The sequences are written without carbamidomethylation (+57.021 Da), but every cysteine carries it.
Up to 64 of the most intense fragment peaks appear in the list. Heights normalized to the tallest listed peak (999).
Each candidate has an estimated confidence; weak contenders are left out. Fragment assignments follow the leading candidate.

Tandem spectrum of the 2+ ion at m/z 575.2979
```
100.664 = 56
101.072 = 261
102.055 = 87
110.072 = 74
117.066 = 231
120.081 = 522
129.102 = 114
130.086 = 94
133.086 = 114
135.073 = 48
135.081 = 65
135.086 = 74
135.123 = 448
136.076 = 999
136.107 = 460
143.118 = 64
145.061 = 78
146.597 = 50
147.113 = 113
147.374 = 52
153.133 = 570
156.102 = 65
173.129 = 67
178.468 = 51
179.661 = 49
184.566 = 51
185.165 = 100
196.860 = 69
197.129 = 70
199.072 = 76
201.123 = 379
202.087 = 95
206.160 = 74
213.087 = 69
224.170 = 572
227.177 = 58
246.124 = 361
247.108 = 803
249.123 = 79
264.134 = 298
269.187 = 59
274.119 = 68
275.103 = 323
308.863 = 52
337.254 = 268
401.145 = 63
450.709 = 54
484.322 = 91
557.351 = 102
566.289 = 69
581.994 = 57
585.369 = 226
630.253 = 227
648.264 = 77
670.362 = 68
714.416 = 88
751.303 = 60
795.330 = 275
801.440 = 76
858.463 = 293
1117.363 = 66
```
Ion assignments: {"y1 +K(+6)": 153.13, "y2 +A": 224.17, "y3 +L": 337.25, "y4 +F": 484.32, "y5 +T": 585.37, "y6 +E": 714.42, "y7 +S": 801.44, "y8 +G": 858.46, "y1-H2O": 135.12, "y1-NH3": 136.11, "y2-H2O": 206.16, "b2-H2O": 274.12, "b2-NH3": 275.10, "b6-H2O": 648.26, "b7-H2O": 795.33, "a1": 101.07, "a2": 264.13, "precursor-H2O^2+": 566.29, "GS-CO internal": 117.07, "GS internal": 145.06, "TF internal": 249.12, "imm. E": 102.06, "imm. F": 120.08, "imm. Y": 136.08}
Putative peptide: QYGSETFLAK(+6)
Probability: 99%
Alternatives: n/a
Calculated monoisotopic mass: 1148.5809 Da; Mass error: +0.3 ppm; Matched intensity: 62%; Measured neutral mass: 1148.581 Da; Order taken from the database: Q1-Y2

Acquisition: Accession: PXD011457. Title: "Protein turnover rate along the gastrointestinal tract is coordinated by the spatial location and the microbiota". The sample was prepared from Mus musculus. Recorded for this sample: treatment: germ-free. Digested with trypsin. Frag. method: HCD.